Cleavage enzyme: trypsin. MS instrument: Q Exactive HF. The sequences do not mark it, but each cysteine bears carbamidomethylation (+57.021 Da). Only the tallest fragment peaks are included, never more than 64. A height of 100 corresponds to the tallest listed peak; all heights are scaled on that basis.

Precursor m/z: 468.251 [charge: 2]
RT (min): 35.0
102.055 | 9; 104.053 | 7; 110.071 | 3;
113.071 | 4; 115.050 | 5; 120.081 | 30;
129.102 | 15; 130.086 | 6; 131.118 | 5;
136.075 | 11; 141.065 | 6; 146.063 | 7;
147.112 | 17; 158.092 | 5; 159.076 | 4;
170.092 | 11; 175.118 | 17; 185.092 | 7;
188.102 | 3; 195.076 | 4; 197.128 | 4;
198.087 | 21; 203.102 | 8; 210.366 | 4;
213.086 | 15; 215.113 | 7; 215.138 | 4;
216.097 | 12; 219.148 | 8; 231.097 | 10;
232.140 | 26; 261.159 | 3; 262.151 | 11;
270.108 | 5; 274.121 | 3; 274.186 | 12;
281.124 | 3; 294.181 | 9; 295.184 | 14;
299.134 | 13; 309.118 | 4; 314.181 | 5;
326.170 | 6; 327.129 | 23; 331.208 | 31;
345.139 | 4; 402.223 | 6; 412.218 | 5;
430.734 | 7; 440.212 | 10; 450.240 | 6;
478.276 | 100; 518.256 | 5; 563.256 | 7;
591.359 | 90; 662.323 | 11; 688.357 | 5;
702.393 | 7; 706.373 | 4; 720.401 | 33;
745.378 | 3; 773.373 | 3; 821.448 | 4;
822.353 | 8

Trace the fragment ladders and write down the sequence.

The precursor ion (m/z 468.251, charge 2+) has a neutral mass of 934.487 Da.

The y-ion series, read from the C-terminus, with a start of 19.018 (water plus a proton):
y1 175.118: +156.100 = R
y2 232.140: +57.022 = G
y3 331.208: +99.068 = V
y4 478.276: +147.068 = F
y5 591.359: +113.083 = L/I
y6 720.401: +129.042 = E
y7 821.448: +101.047 = T
What is left from the last y ion to MH+: 114.05 = a gap consistent with N, or G + G

b fragments, read from the N-terminus, starting with one proton (1.007):
b 115.050: +114.043 = a gap consistent with N, or G + G
b 216.097: +101.047 = T
b 345.139: +129.042 = E

These steps get as far as [114.043 Da]TELFVGR, leaving the gaps open. Mass does not tell L from I, so L stands for either.

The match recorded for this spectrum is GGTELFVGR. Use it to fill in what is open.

GG weighs 114.043, for the gap of 114.043.
Its calculated mass is 934.487 Da, and the precursor gives 934.487.

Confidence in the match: almost certain, 99%
Peak annotations: immonium E = 102.055, b2 = 115.050, immonium F = 120.081, int(GT-H2O) = 141.065, y1-NH3 = 158.092, int(GT) = 159.076, y1 = 175.118, a3 = 188.102, b3-H2O = 198.087, int(TE-CO) = 203.102, int(TE-H2O) = 213.086, y2-NH3 = 215.113, b3 = 216.097, int(TE) = 231.097, y2 = 232.140, int(LF) = 261.159, y3-NH3 = 314.181, b4-H2O = 327.129, y3 = 331.208, b4 = 345.139, y7-H2O++ = 402.223, y8-H2O++ = 430.734, b5-H2O = 440.212, y4 = 478.276, y5 = 591.359, y6-H2O = 702.393, y6 = 720.401, y7 = 821.448